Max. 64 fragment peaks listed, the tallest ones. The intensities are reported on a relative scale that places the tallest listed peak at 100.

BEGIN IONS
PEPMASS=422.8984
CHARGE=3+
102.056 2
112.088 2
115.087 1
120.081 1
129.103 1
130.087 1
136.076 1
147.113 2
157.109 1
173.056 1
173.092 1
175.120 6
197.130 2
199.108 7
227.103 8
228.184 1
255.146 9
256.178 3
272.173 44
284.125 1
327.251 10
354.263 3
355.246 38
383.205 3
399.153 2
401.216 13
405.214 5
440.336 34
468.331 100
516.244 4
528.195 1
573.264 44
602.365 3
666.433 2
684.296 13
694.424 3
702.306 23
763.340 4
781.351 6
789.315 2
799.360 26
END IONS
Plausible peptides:
- RVVLPEGDEPR [0.99]
Mods: none | Monoisotopic mass: 1265.6728 Da | Mass error: +0.5 ppm | Bonds covered: 9 of 10 | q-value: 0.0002 | Order not fixed by the main ion series: R1-V2
Assigned peaks: [(102.056, "imm E"), (112.088, "imm R-NH3"), (120.081, "b2-NH3++"), (157.109, "y1-H2O"), (173.056, "internal GD"), (175.120, "y1"), (199.108, "internal PE-CO"), (227.103, "internal PE"), (228.184, "a2"), (255.146, "y2-NH3"), (256.178, "b2"), (272.173, "y2"), (284.125, "internal PEG"), (327.251, "a3"), (355.246, "b3"), (383.205, "y3-H2O"), (399.153, "internal PEGD"), (401.216, "y3"), (440.336, "a4"), (468.331, "b4"), (516.244, "y4"), (528.195, "internal PEGDE"), (573.264, "y5"), (666.433, "a6"), (684.296, "y6-H2O"), (694.424, "b6"), (702.306, "y6"), (781.351, "y7-H2O"), (799.360, "y7")]

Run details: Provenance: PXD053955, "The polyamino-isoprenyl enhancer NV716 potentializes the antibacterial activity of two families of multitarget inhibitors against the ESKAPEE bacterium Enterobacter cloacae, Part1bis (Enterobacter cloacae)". The sample analysed here came from Enterobacter cloacae. Recorded for this sample: strain: ATCC 23355; material: cell lysate; extract: streptavidin enrichment of click-labelled proteins. The proteins were cleaved with trypsin. Acquisition instrument: Q Exactive Plus. Multiply charged fragments may be listed at their singly charged m/z, since the data were charge-deconvoluted.